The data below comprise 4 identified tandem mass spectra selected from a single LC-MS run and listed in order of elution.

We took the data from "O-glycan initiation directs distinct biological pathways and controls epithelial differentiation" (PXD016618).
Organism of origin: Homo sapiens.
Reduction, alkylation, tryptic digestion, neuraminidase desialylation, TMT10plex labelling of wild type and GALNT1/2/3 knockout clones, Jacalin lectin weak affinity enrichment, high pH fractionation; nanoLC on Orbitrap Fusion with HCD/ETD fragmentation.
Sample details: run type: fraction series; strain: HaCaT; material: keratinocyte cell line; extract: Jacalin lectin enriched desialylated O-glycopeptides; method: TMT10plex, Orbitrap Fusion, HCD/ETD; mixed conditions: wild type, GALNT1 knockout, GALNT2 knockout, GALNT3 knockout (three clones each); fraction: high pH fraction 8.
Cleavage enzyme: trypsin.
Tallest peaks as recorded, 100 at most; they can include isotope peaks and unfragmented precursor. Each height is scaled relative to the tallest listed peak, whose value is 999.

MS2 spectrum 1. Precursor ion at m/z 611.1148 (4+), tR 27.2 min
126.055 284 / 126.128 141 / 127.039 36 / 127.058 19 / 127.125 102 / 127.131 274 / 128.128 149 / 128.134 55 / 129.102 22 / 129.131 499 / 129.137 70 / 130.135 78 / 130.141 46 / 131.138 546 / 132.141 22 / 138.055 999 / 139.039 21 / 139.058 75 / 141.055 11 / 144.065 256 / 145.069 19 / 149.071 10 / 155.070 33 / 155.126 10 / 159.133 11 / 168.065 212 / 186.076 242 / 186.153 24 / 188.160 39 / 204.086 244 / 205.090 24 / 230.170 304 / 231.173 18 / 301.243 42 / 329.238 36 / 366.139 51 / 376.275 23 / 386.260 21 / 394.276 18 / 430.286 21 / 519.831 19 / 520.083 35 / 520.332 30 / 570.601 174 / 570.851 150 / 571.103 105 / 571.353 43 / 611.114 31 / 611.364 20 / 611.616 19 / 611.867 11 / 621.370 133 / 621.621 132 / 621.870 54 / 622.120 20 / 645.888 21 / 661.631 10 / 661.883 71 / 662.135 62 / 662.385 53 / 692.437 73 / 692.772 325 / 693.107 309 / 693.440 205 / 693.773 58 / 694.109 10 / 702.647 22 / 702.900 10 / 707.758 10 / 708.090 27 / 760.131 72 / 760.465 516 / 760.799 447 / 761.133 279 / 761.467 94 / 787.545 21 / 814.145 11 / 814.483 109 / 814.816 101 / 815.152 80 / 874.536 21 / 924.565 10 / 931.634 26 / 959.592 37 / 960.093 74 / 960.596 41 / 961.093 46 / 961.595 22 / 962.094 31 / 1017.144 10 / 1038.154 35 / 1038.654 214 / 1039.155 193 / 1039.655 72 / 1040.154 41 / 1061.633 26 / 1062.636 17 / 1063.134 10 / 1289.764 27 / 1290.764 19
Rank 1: [+229.1629]-VTK[+229.1629]PC[+57.0215]TPK[+229.1629]TK[+229.1629] + O-linked sugar of composition HexNAc1Hex1 (+365.132 Da) (site open)
Estimated confidence: high, 90%
Matched peaks: {"126.128": "tag reporter", "127.125": "tag reporter", "127.131": "tag reporter", "128.128": "tag reporter", "128.134": "tag reporter", "129.131": "tag reporter", "129.137": "tag reporter", "130.135": "tag reporter", "130.141": "tag reporter", "131.138": "tag reporter", "132.141": "tag reporter iso1", "138.055": "HexNAc fragment", "139.058": "HexNAc fragment iso1", "144.065": "HexNAc fragment", "145.069": "HexNAc fragment iso1", "168.065": "HexNAc-2H2O", "186.076": "HexNAc-H2O", "204.086": "HexNAc", "205.090": "HexNAc iso1", "230.170": "cleaved tag", "231.173": "cleaved tag iso1", "301.243": "a1", "329.238": "b1", "366.139": "HexHexNAc", "376.275": "y1", "394.276": "b3^2", "430.286": "b2", "519.831": "Y0^4", "520.083": "Y0^4 iso1", "520.332": "Y0^4 iso2", "570.601": "Y1^4", "570.851": "Y1^4 iso1", "571.103": "Y1^4 iso2", "571.353": "Y1^4 iso3", "611.114": "precursor^4", "611.364": "precursor^4 iso1", "611.616": "precursor^4 iso2", "611.867": "precursor^4 iso3", "692.772": "Y0^3", "693.107": "Y0^3 iso1", "693.440": "Y0^3 iso2", "693.773": "Y0^3 iso3", "760.465": "Y1^3", "760.799": "Y1^3 iso1", "761.133": "Y1^3 iso2", "761.467": "Y1^3 iso3", "787.545": "b3", "814.483": "precursor^3", "814.816": "precursor^3 iso1", "815.152": "precursor^3 iso2", "874.536": "y9^2", "931.634": "y4", "1038.654": "Y0^2", "1039.155": "Y0^2 iso1", "1039.655": "Y0^2 iso2", "1040.154": "Y0^2 iso3", "1289.764": "y7", "1290.764": "y7 iso1"}

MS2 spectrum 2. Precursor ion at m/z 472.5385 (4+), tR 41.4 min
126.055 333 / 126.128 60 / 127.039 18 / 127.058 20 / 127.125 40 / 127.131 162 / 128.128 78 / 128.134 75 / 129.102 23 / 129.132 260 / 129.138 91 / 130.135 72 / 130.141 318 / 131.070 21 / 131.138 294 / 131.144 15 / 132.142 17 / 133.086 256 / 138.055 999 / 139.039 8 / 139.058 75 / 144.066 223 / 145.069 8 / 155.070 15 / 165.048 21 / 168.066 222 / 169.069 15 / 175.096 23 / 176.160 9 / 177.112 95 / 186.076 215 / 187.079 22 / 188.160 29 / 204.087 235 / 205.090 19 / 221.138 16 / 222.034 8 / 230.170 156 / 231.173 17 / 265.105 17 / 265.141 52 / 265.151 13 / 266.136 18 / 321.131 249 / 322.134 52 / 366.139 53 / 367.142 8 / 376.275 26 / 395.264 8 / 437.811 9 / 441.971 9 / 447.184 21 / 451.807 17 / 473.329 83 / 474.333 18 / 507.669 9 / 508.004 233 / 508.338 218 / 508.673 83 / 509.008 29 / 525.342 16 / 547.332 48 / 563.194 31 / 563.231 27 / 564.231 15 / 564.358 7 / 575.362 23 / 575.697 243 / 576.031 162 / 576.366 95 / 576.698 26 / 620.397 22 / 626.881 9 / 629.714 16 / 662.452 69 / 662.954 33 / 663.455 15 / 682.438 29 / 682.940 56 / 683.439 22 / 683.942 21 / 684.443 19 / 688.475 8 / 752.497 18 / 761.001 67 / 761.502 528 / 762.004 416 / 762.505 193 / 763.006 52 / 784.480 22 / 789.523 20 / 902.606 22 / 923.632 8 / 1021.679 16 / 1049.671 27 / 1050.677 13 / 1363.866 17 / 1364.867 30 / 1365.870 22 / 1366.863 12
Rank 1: [+229.1629]-TK[+229.1629]TIFPK[+229.1629], carrying O-linked sugar of composition HexNAc1Hex1 (+365.132 Da) at an undetermined site
Estimated confidence: high, 90%
Matched peaks: {"126.128": "tag reporter", "127.125": "tag reporter", "127.131": "tag reporter", "128.128": "tag reporter", "128.134": "tag reporter", "129.132": "tag reporter", "129.138": "tag reporter", "130.135": "tag reporter", "130.141": "tag reporter", "131.138": "tag reporter", "131.144": "tag reporter", "132.142": "tag reporter iso1", "138.055": "HexNAc fragment", "139.058": "HexNAc fragment iso1", "144.066": "HexNAc fragment", "145.069": "HexNAc fragment iso1", "168.066": "HexNAc-2H2O", "169.069": "HexNAc-2H2O iso1", "186.076": "HexNAc-H2O", "187.079": "HexNAc-H2O iso1", "204.087": "HexNAc", "205.090": "HexNAc iso1", "230.170": "cleaved tag", "231.173": "cleaved tag iso1", "366.139": "HexHexNAc", "367.142": "HexHexNAc iso1", "376.275": "y1", "451.807": "b4^2", "508.004": "Y0^3", "508.338": "Y0^3 iso1", "508.673": "Y0^3 iso2", "509.008": "Y0^3 iso3", "525.342": "b5^2", "575.697": "Y1^3", "576.031": "Y1^3 iso1", "576.366": "Y1^3 iso2", "576.698": "Y1^3 iso3", "620.397": "y3", "629.714": "precursor^3", "761.502": "Y0^2", "762.004": "Y0^2 iso1", "762.505": "Y0^2 iso2", "763.006": "Y0^2 iso3", "789.523": "b3", "902.606": "b4", "1021.679": "a5", "1049.671": "b5", "1050.677": "b5 iso1"}

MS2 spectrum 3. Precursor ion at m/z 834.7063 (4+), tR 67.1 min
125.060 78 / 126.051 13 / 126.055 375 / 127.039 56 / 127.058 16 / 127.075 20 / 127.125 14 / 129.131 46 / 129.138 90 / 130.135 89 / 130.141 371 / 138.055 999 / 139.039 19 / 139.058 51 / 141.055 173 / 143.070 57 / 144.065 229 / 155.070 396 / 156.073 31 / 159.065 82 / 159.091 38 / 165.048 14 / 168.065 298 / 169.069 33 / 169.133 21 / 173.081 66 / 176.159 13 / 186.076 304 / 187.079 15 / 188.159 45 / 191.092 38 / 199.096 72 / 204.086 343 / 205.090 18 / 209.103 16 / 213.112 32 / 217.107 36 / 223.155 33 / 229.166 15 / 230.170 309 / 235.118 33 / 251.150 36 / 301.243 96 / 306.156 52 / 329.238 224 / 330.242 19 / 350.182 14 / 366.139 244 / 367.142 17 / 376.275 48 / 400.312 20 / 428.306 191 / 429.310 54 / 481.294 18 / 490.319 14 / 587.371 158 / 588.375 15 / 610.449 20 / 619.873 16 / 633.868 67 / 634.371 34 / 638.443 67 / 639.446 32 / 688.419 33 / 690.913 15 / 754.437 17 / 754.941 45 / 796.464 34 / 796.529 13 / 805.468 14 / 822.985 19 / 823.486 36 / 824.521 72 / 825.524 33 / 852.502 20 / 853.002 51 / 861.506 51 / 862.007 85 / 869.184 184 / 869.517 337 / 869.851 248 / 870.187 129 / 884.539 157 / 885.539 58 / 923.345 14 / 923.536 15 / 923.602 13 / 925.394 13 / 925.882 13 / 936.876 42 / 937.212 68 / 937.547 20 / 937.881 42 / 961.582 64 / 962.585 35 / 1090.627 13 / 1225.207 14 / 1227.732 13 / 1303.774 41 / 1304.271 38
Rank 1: [+229.1629]-VVPLWHPAHLQTLPVTPNK[+229.1629] with O-linked sugar of composition HexNAc2Hex2 (+730.264 Da) (unlocalised)
Estimated confidence: high, 90%
Matched peaks: {"127.125": "tag reporter", "129.131": "tag reporter", "129.138": "tag reporter", "130.135": "tag reporter", "130.141": "tag reporter", "138.055": "HexNAc fragment", "139.058": "HexNAc fragment iso1", "144.065": "HexNAc fragment", "159.091": "imm W", "168.065": "HexNAc-2H2O", "169.069": "HexNAc-2H2O iso1", "186.076": "HexNAc-H2O", "187.079": "HexNAc-H2O iso1", "204.086": "HexNAc", "205.090": "HexNAc iso1", "209.103": "internal AH", "223.155": "internal HL-28", "230.170": "cleaved tag", "235.118": "internal HP", "251.150": "internal HL", "301.243": "a1", "306.156": "internal HPA", "329.238": "b1", "330.242": "b1 iso1", "366.139": "HexHexNAc", "367.142": "HexHexNAc iso1", "376.275": "y1", "400.312": "a2", "428.306": "b2", "429.310": "b2 iso1", "481.294": "b6^2", "490.319": "y2", "587.371": "y3", "588.375": "y3 iso1", "610.449": "a4", "633.868": "b9^2", "634.371": "b9^2 iso1", "638.443": "b4", "639.446": "b4 iso1", "688.419": "y4", "754.437": "b11^2", "796.529": "a5", "822.985": "y13^2", "823.486": "y13^2 iso1", "824.521": "b5", "825.524": "b5 iso1", "852.502": "b13-18^2", "861.506": "b13^2", "862.007": "b13^2 iso1", "869.184": "Y0^3", "869.517": "Y0^3 iso1", "869.851": "Y0^3 iso2", "870.187": "Y0^3 iso3", "884.539": "y6", "885.539": "y6 iso1", "936.876": "Y1^3", "937.212": "Y1^3 iso1", "937.547": "Y1^3 iso2", "937.881": "Y1^3 iso3", "961.582": "b6", "962.585": "b6 iso1"}

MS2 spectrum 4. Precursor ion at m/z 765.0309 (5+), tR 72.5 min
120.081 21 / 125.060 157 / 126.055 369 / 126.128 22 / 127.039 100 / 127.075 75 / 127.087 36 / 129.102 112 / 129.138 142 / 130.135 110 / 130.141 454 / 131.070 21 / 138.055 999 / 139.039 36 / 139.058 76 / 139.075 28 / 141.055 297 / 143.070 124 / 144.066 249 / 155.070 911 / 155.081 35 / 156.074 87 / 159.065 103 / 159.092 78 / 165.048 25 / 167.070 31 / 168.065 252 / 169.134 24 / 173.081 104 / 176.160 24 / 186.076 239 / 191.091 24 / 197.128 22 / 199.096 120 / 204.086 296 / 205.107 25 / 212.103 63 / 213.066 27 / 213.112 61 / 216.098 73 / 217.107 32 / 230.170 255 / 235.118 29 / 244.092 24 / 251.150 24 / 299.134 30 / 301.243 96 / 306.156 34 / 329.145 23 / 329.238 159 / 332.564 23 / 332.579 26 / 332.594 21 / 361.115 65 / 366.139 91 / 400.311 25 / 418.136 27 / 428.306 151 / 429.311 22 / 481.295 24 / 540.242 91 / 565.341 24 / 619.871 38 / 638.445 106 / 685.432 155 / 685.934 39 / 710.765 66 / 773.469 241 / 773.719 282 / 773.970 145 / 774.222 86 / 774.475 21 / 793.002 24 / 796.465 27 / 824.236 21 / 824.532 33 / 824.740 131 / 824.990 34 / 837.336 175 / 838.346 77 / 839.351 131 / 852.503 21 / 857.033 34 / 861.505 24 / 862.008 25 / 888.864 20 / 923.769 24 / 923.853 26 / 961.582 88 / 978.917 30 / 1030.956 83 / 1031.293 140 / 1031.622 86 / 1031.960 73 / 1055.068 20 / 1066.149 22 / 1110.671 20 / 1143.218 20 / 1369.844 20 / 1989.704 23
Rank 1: [+229.1629]-VVPLWHPAHLQTLPVTPNK[+229.1629]QK[+229.1629] + O-linked sugar of composition HexNAc2Hex2 (+730.264 Da) (site open)
Estimated confidence: high, 90%
Matched peaks: {"126.128": "tag reporter", "129.138": "tag reporter", "130.135": "tag reporter", "130.141": "tag reporter", "138.055": "HexNAc fragment", "139.058": "HexNAc fragment iso1", "144.066": "HexNAc fragment", "159.092": "imm W", "168.065": "HexNAc-2H2O", "169.134": "internal VP-28", "186.076": "HexNAc-H2O", "197.128": "internal VP", "204.086": "HexNAc", "212.103": "internal PN", "230.170": "cleaved tag", "235.118": "internal HP", "251.150": "internal HL", "301.243": "a1", "306.156": "internal HPA", "329.238": "b1", "366.139": "HexHexNAc", "400.311": "a2", "428.306": "b2", "429.311": "b2 iso1", "481.295": "b6^2", "565.341": "b8^2", "638.445": "b4", "685.432": "y8^2", "685.934": "y8^2 iso1", "710.765": "y15^3", "773.469": "Y0^4", "773.719": "Y0^4 iso1", "773.970": "Y0^4 iso2", "774.222": "Y0^4 iso3", "824.236": "Y1^4", "852.503": "b13-18^2", "861.505": "b13^2", "862.008": "b13^2 iso1", "961.582": "b6", "1030.956": "Y0^3", "1031.293": "Y0^3 iso1", "1031.622": "Y0^3 iso2", "1031.960": "Y0^3 iso3", "1369.844": "y8"}